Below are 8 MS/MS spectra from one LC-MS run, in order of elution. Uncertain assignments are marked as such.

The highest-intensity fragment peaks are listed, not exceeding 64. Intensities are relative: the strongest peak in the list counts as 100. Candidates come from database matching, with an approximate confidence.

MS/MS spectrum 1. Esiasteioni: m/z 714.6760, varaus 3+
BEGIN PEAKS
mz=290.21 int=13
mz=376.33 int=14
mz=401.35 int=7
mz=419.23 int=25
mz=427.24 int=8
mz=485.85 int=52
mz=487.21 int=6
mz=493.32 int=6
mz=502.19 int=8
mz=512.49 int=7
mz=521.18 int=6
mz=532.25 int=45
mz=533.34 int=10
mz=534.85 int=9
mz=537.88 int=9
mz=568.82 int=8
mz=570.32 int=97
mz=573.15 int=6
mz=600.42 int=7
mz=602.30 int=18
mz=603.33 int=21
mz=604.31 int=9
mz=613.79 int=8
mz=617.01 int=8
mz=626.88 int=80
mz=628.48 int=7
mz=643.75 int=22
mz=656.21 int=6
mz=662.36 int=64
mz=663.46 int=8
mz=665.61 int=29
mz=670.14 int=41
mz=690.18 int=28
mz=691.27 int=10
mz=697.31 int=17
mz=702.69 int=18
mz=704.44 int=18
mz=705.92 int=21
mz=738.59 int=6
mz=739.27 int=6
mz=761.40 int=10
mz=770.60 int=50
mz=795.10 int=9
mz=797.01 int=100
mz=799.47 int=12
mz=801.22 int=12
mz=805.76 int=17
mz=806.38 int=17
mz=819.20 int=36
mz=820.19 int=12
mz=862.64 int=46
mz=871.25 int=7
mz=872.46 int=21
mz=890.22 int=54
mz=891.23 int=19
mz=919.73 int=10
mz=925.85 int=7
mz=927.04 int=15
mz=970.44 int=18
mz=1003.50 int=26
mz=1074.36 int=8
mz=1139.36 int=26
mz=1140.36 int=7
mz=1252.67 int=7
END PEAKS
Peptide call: (+229.16)-EELNS(+79.97)SVAIADTALEDR
Estimated confidence: 70%
Other contenders: (+229.16)-EELNSS(+79.97)VAIADTALEDR 30%
Too few site-determining ions to place the modification firmly.
Peaks accounted for (top candidate): {"y2": 290.21, "y3": 419.23, "y9-H2O²⁺": 493.32, "y9²⁺": 502.19, "b8-H3PO4²⁺": 521.18, "y4": 532.25, "y4+i": 533.34, "y10²⁺": 537.88, "b8²⁺": 570.32, "y5": 603.33, "y5+i": 604.31, "b10-H3PO4²⁺": 613.79, "b9²⁺": 626.88, "b10²⁺": 662.36, "y13-H3PO4²⁺": 665.61, "b4-H2O": 697.31, "y6": 704.44, "b12-H2O²⁺": 761.40, "b12²⁺": 770.60, "b13-H2O²⁺": 797.01, "b13²⁺": 805.76, "y7": 819.20, "y7+i": 820.19, "b14²⁺": 862.64, "b6-H3PO4": 871.25, "y8": 890.22, "y8+i": 891.23, "b15²⁺": 927.04, "b7-H3PO4": 970.44, "y9": 1003.50, "y10": 1074.36, "b8": 1139.36, "b8+i": 1140.36, "b9": 1252.67}

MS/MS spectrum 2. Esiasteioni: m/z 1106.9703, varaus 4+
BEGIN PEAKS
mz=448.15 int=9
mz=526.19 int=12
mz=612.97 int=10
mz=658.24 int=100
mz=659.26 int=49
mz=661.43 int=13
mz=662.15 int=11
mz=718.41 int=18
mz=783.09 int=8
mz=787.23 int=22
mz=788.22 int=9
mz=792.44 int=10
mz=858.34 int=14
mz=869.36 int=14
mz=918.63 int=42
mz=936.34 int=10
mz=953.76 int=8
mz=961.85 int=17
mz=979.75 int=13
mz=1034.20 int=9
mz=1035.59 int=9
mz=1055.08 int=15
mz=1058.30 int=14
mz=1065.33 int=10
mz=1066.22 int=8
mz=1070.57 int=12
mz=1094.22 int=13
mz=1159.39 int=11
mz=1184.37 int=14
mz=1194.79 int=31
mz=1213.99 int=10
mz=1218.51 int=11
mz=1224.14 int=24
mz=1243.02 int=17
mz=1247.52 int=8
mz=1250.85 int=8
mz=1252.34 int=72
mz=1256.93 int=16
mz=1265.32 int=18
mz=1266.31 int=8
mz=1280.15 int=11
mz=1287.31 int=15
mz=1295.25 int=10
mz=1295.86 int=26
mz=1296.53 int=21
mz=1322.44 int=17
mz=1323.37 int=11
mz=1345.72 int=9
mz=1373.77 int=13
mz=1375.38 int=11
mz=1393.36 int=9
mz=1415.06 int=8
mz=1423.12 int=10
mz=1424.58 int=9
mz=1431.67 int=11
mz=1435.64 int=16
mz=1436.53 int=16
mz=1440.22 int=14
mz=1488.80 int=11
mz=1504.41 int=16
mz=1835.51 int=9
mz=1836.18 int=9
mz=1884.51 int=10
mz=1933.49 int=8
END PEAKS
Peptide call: (+229.16)-NLS(+79.97)PSQEEAGLEDGVSGEISDTELEQTDS(+79.97)C(+57.02)AEPLSEGR
Estimated confidence: 45%
Other contenders: (+229.16)-NLS(+79.97)PSQEEAGLEDGVSGEISDTELEQT(+79.97)DSC(+57.02)AEPLSEGR 15%; (+229.16)-NLS(+79.97)PSQEEAGLEDGVSGEISDT(+79.97)ELEQTDSC(+57.02)AEPLSEGR 10%; (+229.16)-NLS(+79.97)PSQEEAGLEDGVSGEIS(+79.97)DTELEQTDSC(+57.02)AEPLSEGR 5%
Too few site-determining ions to place the modification firmly.
Peaks accounted for (top candidate): {"y4": 448.15, "b3-H3PO4": 526.19, "y6": 658.24, "y6+i": 659.26, "b11²⁺": 718.41, "y7": 787.23, "y7+i": 788.22, "y8": 858.34, "b15²⁺": 918.63, "b6": 936.34, "b7": 1065.33, "b7+i": 1066.22, "y20²⁺": 1159.39, "b22-H3PO4²⁺": 1213.99, "y22-H2O²⁺": 1243.02, "b9-H2O": 1247.52, "y22²⁺": 1252.34, "b9": 1265.32, "b9+i": 1266.31, "y23²⁺ or y24-H3PO4²⁺": 1295.86, "b10": 1322.44, "b10+i": 1323.37, "y25²⁺": 1373.77, "b11": 1435.64, "b11+i": 1436.53, "b32-H3PO4²⁺ or b15": 1835.51, "b32²⁺": 1884.51}

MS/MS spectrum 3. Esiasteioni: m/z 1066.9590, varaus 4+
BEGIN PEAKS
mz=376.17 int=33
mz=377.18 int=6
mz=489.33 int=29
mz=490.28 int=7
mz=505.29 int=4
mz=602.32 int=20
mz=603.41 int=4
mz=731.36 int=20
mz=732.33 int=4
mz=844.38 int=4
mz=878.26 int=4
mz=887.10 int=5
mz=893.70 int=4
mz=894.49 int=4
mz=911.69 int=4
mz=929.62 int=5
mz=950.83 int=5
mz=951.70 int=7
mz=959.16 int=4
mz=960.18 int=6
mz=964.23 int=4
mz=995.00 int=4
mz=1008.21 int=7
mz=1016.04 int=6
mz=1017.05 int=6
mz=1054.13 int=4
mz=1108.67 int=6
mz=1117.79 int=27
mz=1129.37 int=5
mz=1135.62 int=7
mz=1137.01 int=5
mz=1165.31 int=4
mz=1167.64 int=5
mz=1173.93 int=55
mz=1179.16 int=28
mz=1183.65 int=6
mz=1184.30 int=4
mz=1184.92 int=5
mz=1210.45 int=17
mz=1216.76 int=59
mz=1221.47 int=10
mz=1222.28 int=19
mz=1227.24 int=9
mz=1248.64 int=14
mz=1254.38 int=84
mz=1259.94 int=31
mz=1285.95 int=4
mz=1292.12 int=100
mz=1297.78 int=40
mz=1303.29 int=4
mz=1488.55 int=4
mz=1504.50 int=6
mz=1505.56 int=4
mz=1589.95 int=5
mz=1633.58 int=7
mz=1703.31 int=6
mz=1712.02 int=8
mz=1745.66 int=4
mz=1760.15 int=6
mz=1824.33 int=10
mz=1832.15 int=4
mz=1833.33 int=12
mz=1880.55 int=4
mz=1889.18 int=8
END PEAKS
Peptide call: (+229.16)-M(+15.99)ESEGGADDS(+79.97)AEEGDLLDDDDNEDRGDDQLELIK(+229.16)
Estimated confidence: 50%
Other contenders: (+229.16)-M(+15.99)ES(+79.97)EGGADDSAEEGDLLDDDDNEDRGDDQLELIK(+229.16) 50%
Too few site-determining ions to place the modification firmly.
Peaks accounted for (top candidate): {"y1": 376.17, "y2": 489.33, "y2+i": 490.28, "y3": 602.32, "y3+i": 603.41, "y4": 731.36, "y4+i": 732.33, "y5": 844.38, "y23³⁺": 964.23, "y17²⁺": 1117.79, "y18²⁺": 1173.93, "y19-H2O²⁺ or y32-H3PO4³⁺": 1221.47, "y9": 1259.94, "b12": 1504.50, "b12+i": 1505.56, "b13": 1633.58, "b31²⁺": 1832.15}

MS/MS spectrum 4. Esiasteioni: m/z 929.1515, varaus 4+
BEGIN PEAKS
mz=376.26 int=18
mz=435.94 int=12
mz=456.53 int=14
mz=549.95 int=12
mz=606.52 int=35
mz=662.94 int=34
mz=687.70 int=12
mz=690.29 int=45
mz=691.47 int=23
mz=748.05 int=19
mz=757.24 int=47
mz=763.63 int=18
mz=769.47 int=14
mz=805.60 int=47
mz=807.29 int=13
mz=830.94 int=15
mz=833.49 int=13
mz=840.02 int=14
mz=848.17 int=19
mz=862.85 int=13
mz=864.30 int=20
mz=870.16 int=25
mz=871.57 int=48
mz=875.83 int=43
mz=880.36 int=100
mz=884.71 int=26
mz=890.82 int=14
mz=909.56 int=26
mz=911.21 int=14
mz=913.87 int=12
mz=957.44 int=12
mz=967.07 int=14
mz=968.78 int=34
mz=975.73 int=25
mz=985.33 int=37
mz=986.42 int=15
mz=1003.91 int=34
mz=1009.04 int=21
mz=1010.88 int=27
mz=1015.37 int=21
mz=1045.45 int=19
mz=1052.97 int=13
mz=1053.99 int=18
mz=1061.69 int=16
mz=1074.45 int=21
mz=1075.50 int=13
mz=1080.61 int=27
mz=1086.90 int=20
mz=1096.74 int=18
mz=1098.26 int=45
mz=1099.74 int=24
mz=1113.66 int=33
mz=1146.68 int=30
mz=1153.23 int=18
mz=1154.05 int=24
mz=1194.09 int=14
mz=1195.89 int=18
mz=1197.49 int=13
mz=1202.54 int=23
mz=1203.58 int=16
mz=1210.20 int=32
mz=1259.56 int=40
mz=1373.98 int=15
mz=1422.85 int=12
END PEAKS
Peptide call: (+229.16)-DETDSPTVHLGLDS(+79.97)DS(+79.97)ESELVIDLGEDHSGR
Estimated confidence: 70%
Other contenders: (+229.16)-DETDSPTVHLGLDS(+79.97)DSES(+79.97)ELVIDLGEDHSGR 15%; (+229.16)-DETDSPTVHLGLDSDS(+79.97)ES(+79.97)ELVIDLGEDHSGR 15%
Too few site-determining ions to place the modification firmly.
Peaks accounted for (top candidate): {"y10²⁺": 549.95, "b9²⁺": 606.52, "b10²⁺": 662.94, "b4": 690.29, "b12²⁺": 748.05, "y7": 757.24, "b13²⁺": 805.60, "b14-H3PO4²⁺": 840.02, "y16-H3PO4²⁺": 862.85, "y8": 870.16, "y24³⁺": 913.87, "b7-H2O": 957.44, "y9": 985.33, "y9+i": 986.42, "y18-H3PO4²⁺": 1003.91, "b17-H3PO4²⁺": 1045.45, "y18²⁺": 1052.97, "b8": 1074.45, "b8+i": 1075.50, "y10": 1098.26, "y21-H3PO4²⁺": 1146.68, "y21²⁺": 1195.89, "y11": 1197.49, "b19²⁺": 1202.54, "b20-H3PO4²⁺": 1210.20, "b23²⁺": 1422.85}

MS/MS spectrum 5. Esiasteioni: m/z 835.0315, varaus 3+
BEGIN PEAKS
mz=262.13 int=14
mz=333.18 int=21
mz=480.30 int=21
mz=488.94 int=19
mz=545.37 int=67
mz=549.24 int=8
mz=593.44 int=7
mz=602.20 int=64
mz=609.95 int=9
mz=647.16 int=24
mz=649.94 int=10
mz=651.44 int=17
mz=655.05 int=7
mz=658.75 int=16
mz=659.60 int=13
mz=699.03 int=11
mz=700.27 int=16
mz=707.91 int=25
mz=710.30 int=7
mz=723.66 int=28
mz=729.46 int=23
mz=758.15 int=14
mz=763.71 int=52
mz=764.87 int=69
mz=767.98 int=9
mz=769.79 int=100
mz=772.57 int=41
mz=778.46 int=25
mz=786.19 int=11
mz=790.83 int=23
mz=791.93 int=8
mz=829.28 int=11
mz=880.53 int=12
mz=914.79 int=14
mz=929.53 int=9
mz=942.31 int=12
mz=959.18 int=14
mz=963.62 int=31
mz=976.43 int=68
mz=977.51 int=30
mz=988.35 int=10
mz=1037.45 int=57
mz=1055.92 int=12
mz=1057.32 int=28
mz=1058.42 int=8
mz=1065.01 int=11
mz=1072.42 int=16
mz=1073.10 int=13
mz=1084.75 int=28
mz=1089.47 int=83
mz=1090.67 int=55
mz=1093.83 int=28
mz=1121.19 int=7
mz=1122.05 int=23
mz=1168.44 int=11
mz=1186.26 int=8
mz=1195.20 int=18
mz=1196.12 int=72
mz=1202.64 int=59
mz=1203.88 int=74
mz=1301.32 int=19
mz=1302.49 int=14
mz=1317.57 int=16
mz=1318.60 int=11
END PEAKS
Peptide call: (+229.16)-LIEDEFIIDES(+79.97)DQS(+79.97)FASR
Estimated confidence: 98%
Chemical formula: C100[13C]4H162N23[15N]O43P2
Theoretical neutral mass: 2502.0807 Da
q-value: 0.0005
Peaks accounted for: {"y2": 262.13, "y3": 333.18, "y4 or y8-H3PO4²⁺": 480.30, "y5-H3PO4": 549.24, "y9²⁺": 593.44, "y10-H3PO4²⁺": 602.20, "y5": 647.16, "y10²⁺": 651.44, "b4": 700.27, "y11²⁺": 707.91, "b10²⁺": 723.66, "y6-NH3 or b11-H3PO4²⁺": 758.15, "b14-H3PO4²⁺": 963.62, "b6": 976.43, "b6+i": 977.51, "b15-H3PO4²⁺": 1037.45, "y8": 1057.32, "y8+i": 1058.42, "b7": 1089.47, "b16²⁺": 1121.19, "y9": 1186.26, "b8": 1202.64, "y10": 1301.32, "y10+i": 1302.49, "b9": 1317.57, "b9+i": 1318.60}

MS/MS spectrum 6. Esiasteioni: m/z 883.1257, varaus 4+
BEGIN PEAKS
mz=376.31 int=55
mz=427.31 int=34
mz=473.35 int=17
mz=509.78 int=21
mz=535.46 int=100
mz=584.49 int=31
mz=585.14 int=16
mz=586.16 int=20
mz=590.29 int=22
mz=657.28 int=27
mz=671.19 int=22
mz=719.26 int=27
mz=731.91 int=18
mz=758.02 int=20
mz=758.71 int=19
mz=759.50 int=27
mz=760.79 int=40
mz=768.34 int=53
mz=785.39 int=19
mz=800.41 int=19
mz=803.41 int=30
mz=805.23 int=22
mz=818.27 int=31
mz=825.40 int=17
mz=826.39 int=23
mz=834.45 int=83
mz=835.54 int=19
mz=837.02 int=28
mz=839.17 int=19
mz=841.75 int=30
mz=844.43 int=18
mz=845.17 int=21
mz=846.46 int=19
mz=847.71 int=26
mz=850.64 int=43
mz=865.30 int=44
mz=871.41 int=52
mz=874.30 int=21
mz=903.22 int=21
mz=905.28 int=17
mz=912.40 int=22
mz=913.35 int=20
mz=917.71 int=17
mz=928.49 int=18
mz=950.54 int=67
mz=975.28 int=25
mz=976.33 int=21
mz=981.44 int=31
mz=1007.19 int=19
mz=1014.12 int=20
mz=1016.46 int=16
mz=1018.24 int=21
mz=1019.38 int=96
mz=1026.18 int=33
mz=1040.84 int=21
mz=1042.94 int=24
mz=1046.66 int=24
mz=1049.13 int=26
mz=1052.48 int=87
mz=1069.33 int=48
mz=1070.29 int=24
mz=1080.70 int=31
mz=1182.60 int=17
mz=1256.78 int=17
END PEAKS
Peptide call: (+229.16)-ENLATLFGDMEDLT(+79.97)DEEEVPASQS(+79.97)TENR
Estimated confidence: 45%
Other contenders: (+229.16)-ENLATLFGDMEDLT(+79.97)DEEEVPASQST(+79.97)ENR 20%; (+229.16)-ENLATLFGDMEDLT(+79.97)DEEEVPAS(+79.97)QSTENR 15%
Too few site-determining ions to place the modification firmly.
Peaks accounted for (top candidate): {"b2": 473.35, "b3": 586.16, "b4": 657.28, "y7-H3PO4": 803.41, "b6": 871.41, "y8-H3PO4": 874.30, "y17²⁺": 1040.84, "b16²⁺": 1052.48, "y9": 1069.33, "y9+i": 1070.29, "y21²⁺": 1256.78}

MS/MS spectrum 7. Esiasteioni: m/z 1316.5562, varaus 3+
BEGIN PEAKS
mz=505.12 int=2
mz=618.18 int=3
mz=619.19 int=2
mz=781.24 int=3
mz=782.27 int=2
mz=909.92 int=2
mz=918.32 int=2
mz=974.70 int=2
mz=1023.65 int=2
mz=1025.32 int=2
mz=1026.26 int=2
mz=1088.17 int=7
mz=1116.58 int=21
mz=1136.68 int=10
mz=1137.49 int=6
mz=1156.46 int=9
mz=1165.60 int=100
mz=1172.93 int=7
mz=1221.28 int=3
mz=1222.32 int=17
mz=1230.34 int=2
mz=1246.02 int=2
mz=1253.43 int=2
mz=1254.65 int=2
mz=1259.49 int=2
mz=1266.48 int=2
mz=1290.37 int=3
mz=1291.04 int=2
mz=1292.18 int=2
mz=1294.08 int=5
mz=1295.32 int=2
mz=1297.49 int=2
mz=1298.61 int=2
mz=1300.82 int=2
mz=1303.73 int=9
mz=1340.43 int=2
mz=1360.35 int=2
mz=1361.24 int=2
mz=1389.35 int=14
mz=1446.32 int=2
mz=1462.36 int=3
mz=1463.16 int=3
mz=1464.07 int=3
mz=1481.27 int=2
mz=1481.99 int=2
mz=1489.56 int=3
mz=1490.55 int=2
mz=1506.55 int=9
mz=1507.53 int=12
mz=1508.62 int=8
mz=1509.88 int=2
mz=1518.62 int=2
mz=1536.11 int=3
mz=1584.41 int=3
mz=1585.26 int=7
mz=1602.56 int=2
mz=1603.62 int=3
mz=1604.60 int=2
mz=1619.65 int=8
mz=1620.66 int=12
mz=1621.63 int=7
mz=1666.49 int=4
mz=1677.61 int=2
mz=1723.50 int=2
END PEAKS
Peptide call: (+42.01)-MDTDLYDEFGNYIGPELDS(+79.97)DEDDDELGRETK(+229.16)
Estimated confidence: 55%
Other contenders: (+42.01)-MDTDLYDEFGNYIGPELDSDEDDDELGRET(+79.97)K(+229.16) 35%
Too few site-determining ions to place the modification firmly.
Peaks accounted for (top candidate): {"b5": 618.18, "b5+i": 619.19, "b6": 781.24, "b6+i": 782.27, "y16²⁺": 1088.17, "y17²⁺": 1136.68, "y18-NH3²⁺ or y18-H2O²⁺": 1156.46, "b21-H3PO4²⁺": 1222.32, "y20-H2O²⁺": 1294.08, "y23²⁺": 1462.36, "b12-NH3": 1489.56, "b12-NH3+i": 1490.55, "b12": 1506.55, "b13-NH3": 1602.56, "b13": 1619.65}

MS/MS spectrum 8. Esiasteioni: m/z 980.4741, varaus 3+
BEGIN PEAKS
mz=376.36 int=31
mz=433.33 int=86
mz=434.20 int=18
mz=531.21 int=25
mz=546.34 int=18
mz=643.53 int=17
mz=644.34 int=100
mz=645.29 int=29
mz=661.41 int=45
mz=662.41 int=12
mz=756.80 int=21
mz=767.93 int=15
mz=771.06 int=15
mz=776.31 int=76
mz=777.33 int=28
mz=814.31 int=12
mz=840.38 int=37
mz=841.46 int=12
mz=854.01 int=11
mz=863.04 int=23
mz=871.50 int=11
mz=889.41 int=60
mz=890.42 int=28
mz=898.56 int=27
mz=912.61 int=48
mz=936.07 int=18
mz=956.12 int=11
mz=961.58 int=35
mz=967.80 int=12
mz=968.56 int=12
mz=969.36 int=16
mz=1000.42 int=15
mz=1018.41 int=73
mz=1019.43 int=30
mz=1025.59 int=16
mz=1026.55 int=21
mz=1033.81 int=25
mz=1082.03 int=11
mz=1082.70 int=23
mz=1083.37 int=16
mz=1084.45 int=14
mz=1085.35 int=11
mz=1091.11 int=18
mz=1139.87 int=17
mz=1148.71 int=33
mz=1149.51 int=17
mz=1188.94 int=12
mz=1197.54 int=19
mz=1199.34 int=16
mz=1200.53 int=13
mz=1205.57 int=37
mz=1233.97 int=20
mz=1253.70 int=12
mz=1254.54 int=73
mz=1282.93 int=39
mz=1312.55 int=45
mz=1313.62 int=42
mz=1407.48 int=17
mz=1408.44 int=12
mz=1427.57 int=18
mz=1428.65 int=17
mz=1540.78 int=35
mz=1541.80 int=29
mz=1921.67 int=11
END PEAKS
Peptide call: (+229.16)-DGELPVEDDIDLS(+79.97)DVELDDLGK(+229.16)
Estimated confidence: 99%
Chemical formula: C117[13C]8H202N25[15N]2O51P
Theoretical neutral mass: 2938.3990 Da
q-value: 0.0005
Peaks accounted for: {"y1": 376.36, "y2": 433.33, "y2+i": 434.20, "b3": 531.21, "y3": 546.34, "b4": 644.34, "b4+i": 645.29, "y4": 661.41, "y4+i": 662.41, "y11²⁺": 756.80, "b12²⁺": 771.06, "y5": 776.31, "y5+i": 777.33, "y12²⁺": 814.31, "b6": 840.38, "b6+i": 841.46, "b14-H3PO4²⁺": 863.04, "y6": 889.41, "y6+i": 890.42, "b15²⁺": 961.58, "b7": 969.36, "y7-H2O": 1000.42, "y7": 1018.41, "y7+i": 1019.43, "b17-H3PO4²⁺": 1033.81, "b17²⁺": 1082.70, "b18-H3PO4²⁺ or y17-H2O²⁺": 1091.11, "b18²⁺ or y18-H2O²⁺": 1139.87, "y18²⁺ or b19-H3PO4²⁺": 1148.71, "b19²⁺": 1197.54, "b9": 1199.34, "b9+i": 1200.53, "y19²⁺ or b20-H3PO4²⁺": 1205.57, "b21-H3PO4²⁺": 1233.97, "b20²⁺": 1254.54, "b21²⁺": 1282.93, "b10": 1312.55, "b10+i": 1313.62, "b11": 1427.57, "b11+i": 1428.65, "b12": 1540.78, "b12+i": 1541.80, "b15": 1921.67}

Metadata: Origin (species): Homo sapiens. Conditions of this sample: strain: HEK293T; material: cells; extract: phosphopeptide enrichment (Fe-NTA); fraction: 2. The enzyme used for digestion was trypsin. Measured on Orbitrap Fusion Lumos (CID). Fragment m/z values are accurate only to about 0.5.